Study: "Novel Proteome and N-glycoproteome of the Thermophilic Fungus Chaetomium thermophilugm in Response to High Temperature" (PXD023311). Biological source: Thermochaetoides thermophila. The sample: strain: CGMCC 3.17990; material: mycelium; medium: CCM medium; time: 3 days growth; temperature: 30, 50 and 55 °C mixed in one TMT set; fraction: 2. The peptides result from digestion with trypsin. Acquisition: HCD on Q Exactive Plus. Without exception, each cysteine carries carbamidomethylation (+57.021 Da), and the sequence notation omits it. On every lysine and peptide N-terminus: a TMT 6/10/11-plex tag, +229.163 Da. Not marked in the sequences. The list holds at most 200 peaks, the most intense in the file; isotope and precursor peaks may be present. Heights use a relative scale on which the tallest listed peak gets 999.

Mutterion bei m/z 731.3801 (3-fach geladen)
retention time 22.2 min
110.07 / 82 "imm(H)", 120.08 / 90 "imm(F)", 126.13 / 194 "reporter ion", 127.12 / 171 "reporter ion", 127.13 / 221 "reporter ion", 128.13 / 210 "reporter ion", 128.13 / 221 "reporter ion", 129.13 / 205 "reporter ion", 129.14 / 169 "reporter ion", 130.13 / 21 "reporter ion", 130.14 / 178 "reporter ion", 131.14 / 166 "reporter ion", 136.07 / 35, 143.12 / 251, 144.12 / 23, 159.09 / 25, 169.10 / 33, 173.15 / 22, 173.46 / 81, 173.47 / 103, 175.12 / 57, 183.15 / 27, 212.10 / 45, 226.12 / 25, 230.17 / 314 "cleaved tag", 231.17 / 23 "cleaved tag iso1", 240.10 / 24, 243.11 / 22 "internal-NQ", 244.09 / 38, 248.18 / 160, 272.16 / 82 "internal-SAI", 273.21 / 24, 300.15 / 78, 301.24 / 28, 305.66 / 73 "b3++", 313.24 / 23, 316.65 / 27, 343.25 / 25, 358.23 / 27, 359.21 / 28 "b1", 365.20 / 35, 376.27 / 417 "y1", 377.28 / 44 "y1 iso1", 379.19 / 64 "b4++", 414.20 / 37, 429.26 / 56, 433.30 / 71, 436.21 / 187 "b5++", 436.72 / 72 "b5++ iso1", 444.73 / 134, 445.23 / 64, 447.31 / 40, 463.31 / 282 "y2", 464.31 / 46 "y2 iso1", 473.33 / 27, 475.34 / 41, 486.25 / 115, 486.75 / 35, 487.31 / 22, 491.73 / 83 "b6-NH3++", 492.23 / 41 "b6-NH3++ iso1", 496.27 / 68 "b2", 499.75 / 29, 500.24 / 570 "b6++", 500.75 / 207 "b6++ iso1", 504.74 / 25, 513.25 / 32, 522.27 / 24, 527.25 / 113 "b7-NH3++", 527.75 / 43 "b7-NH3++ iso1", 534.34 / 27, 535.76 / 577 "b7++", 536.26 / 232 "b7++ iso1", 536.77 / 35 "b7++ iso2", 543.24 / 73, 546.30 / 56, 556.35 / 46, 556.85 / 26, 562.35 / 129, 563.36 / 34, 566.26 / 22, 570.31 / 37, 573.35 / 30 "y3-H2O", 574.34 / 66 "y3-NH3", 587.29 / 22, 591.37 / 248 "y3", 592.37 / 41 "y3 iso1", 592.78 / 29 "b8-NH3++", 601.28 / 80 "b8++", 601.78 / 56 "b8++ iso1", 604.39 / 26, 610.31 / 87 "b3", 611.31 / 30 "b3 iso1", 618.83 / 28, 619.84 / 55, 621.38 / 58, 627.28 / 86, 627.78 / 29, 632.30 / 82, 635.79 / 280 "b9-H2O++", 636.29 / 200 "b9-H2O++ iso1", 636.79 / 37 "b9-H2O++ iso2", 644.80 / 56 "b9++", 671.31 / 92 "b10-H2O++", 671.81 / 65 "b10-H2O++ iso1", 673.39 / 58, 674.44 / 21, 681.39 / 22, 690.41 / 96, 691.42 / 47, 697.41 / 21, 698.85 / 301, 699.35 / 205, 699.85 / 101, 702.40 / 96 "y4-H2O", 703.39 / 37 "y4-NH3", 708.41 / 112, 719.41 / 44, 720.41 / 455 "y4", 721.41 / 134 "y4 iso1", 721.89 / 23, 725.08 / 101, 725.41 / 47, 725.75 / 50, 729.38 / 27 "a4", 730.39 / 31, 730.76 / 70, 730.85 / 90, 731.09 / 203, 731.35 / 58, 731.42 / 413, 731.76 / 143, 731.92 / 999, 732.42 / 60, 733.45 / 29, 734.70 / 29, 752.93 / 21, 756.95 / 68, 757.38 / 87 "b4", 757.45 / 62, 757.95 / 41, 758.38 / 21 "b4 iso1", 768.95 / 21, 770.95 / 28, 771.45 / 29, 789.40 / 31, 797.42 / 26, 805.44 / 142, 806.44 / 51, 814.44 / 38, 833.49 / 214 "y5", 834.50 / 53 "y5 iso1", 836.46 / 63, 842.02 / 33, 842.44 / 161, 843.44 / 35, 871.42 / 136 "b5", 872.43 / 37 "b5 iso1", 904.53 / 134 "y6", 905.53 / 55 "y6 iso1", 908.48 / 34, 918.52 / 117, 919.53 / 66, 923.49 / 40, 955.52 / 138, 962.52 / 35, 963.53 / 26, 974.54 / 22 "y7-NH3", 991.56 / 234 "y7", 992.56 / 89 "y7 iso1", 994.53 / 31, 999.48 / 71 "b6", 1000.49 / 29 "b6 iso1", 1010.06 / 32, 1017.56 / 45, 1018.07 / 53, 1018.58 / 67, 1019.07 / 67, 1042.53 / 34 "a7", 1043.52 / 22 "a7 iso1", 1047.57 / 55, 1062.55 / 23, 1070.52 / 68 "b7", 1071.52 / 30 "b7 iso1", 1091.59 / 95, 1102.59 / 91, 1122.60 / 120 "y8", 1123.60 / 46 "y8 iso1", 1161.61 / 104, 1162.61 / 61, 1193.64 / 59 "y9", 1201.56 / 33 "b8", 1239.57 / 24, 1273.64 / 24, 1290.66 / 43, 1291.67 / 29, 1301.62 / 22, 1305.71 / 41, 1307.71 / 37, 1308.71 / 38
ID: EHNFNQAMSAIEQSK
Conf.: strong
Elemental formula: C88[13C]8H152N24[15N]2O30S | Source protein: ATP dependent RNA helicase (Dob1)-like protein (CTHT_0001850, G0RZ64) | Residues: 363-377
Probable second peptide in the scan: NQCPLIFPASQSSTGK (3+), giving y2 433.30, y3 534.34, b3 632.30, y5 708.41, y6 836.46, b5 842.44, y7 923.49, b6 955.52, y8 994.53, y9 1091.59, b7 1102.59